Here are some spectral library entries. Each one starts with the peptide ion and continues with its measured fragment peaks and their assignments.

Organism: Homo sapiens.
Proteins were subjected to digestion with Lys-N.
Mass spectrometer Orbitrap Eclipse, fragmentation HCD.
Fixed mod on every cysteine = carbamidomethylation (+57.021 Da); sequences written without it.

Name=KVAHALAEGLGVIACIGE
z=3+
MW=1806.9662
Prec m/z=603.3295
120.081 = 470;
129.102 = 881;
130.050 = 311 y1-H2O;
133.043 = 253 immonium C(cam);
136.076 = 325;
148.060 = 411 y1;
170.045 = 220;
187.072 = 230 y2-H2O;
205.081 = 609 y2;
229.018 = 267;
229.048 = 195;
232.075 = 112 int(AC);
240.135 = 115;
246.126 = 176;
254.150 = 146 b5++;
374.260 = 139;
375.265 = 167;
495.791 = 132 b10++;
524.299 = 846 b11++;
559.839 = 232;
564.817 = 145;
568.782 = 146;
573.834 = 999 b12++;
573.935 = 116;
586.327 = 167;
596.327 = 156;
616.382 = 106;
629.309 = 111;
630.380 = 300 b13++;
665.901 = 238 b14++;
666.390 = 150;
669.350 = 120;
691.418 = 120 b7;
700.399 = 188;
726.363 = 133;
877.490 = 219 b9;
1047.603 = 389 b11;
1146.662 = 443 b12;
1147.681 = 335;
1330.801 = 110 b14
$$$$
How sure: 0.99